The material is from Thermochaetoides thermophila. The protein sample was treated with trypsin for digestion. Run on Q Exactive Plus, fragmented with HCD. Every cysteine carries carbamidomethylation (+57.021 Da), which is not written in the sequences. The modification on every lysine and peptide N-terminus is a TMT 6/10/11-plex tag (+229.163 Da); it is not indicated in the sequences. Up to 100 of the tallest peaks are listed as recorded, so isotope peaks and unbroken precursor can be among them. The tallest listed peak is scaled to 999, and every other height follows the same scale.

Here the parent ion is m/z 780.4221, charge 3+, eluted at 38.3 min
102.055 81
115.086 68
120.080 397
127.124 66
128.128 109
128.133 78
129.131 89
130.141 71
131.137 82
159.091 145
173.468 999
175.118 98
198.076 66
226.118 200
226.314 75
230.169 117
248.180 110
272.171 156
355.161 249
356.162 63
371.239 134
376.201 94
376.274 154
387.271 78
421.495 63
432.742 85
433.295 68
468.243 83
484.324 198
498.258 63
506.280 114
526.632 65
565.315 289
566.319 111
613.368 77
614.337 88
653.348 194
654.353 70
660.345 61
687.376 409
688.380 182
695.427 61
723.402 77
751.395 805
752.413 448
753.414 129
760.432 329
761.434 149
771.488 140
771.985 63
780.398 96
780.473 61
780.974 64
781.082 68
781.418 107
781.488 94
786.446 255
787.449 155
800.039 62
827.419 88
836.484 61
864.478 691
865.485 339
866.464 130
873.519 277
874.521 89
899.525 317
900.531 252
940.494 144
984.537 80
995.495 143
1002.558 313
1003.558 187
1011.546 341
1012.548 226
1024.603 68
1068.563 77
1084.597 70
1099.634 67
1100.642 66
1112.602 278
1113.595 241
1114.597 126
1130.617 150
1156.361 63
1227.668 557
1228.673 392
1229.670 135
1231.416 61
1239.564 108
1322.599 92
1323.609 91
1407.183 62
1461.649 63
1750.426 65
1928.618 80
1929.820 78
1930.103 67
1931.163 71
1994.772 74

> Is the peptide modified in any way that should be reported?
No reportable modification.

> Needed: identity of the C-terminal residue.
Arginine (R)

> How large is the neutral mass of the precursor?
That works out to 2338.244 Da: (m/z − 1.00728) × 3.

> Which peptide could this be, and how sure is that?
STFWLFTPQEIFEIVPR
ID confidence: very high, 99%

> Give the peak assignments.
175.12,y1 +R
272.17,y2 +P
371.24,y3 +V
484.32,y4 +I
613.37,y5 +E
760.43,y6 +F
873.52,y7 +I
1002.56,y8 +E
1130.62,y9 +Q
1227.67,y10 +P
614.34,y10++
565.32,b3 +STF
751.40,b4 +W
864.48,b5 +L
1011.55,b6 +F
1112.60,b7 +T
723.40,a4
836.48,a5
1084.60,a7
355.16,internal PQE
468.24,internal PQEI
102.06,imm(E)
120.08,imm(F)
159.09,imm(W)
230.17,cleaved tag
127.12,reporter
128.13,reporter
128.13,reporter
129.13,reporter
130.14,reporter
131.14,reporter
356.16,internal PQE isotope
566.32,b3 isotope
761.43,y6 isotope
865.49,b5 isotope
874.52,y7 isotope
1003.56,y8 isotope
1012.55,b6 isotope
1228.67,y10 isotope
1229.67,y10 2nd isotope

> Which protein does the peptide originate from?
Putative vacuolar protein sorting-associated protein (CTHT_0023300, G0S4R9, Chaetomium thermophilum), residues 384 to 400.

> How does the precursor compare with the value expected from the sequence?
Calculated m/z: 780.4261; error: -5.1 ppm.

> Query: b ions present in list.
b3, b4, b5, b6 and b7.